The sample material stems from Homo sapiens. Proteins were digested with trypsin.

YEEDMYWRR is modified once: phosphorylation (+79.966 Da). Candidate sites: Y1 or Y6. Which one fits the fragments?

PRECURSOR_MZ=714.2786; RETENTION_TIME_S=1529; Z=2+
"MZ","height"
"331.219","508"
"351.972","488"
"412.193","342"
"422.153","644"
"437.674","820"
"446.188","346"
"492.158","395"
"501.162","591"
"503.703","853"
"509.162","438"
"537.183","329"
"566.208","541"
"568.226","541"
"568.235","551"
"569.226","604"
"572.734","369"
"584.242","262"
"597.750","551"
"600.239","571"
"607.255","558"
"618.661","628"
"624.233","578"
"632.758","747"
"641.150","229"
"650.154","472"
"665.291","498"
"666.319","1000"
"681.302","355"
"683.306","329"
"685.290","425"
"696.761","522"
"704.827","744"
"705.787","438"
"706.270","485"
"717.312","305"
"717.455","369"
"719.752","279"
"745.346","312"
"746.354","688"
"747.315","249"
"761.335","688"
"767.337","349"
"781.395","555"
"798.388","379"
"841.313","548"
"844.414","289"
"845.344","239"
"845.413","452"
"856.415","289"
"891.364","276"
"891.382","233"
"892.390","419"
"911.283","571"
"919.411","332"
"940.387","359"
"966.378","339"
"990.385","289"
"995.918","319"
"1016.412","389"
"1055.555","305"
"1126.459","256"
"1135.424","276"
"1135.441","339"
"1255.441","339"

The peptide is YEEDMY[Phospho]WRR, with the modification on Y6. Modification at Y6 explains b3 at 422.153, y6^2+ at 503.703 and y7^2+ at 568.226; modification at Y1 does not.

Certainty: firm, 98%
Peaks accounted for:
331.219  y2
422.153  b3
437.674  y5-NH3^2+
446.188  y5^2+
503.703  y6^2+
537.183  b4
568.226  y7^2+
624.233  y8-NH3^2+
665.291  prec-H3PO4^2+
891.364  y5
1135.441  y7